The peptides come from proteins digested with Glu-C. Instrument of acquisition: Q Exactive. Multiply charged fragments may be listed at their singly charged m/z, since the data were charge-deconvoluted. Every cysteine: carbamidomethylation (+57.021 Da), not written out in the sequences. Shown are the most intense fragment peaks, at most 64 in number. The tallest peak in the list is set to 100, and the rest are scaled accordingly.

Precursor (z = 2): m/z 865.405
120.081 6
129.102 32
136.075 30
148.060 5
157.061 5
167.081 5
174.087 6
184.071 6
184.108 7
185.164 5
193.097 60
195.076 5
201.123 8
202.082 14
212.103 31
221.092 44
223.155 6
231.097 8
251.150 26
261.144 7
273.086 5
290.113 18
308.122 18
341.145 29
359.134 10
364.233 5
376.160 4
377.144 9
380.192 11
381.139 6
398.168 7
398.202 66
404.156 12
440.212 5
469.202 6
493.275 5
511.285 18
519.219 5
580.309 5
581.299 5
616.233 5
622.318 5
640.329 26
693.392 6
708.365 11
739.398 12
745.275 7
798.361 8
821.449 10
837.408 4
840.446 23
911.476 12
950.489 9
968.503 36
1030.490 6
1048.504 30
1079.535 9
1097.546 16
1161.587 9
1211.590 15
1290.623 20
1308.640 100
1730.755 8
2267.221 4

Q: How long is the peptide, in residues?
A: It contains 16 residues.

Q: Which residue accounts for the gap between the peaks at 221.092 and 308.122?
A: The spacing comes out at 87.030. That corresponds to serine (S), residue mass 87.032.

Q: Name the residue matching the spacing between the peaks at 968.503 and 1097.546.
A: The gap is 129.043, which matches glutamate (E), residue mass 129.043.

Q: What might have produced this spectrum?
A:
* GYSNPNEGATVEIHLE	firm, 99%

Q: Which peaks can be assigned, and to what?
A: imm. Y 136.075 | y(1) 148.060 | internal SN-CO 174.087 | internal SN-H2O 184.071 | internal NP-CO 184.108 | a(2) 193.097 | internal TV 201.123 | internal SN 202.082 | internal NP 212.103 | b(2) 221.092 | internal IH-CO 223.155 | internal IH 251.150 | y(2) 261.144 | b(3)-H2O 290.113 | b(3) 308.122 | internal PNE 341.145 | internal IHL 364.233 | y(3)-H2O 380.192 | internal PNEG 398.168 | y(3) 398.202 | b(4)-H2O 404.156 | internal PNEGA 469.202 | y(4)-H2O 493.275 | y(4) 511.285 | b(5) 519.219 | b(6)-NH3 616.233 | y(5)-H2O 622.318 | y(5) 640.329 | y(6) 739.398 | b(7)-NH3 745.275 | y(7) 840.446 | y(8) 911.476 | y(9)-H2O 950.489 | y(9) 968.503 | y(10)-H2O 1079.535 | y(10) 1097.546 | y(11) 1211.590 | y(12)-H2O 1290.623 | y(12) 1308.640

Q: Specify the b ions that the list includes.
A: b2, b3 and b5.

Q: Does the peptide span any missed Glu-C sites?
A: Missed sites: 2, after E7 and E12.

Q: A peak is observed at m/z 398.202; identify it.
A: It is y(3) at m/z 398.202: the last 3 residues (HLE), charge 1+.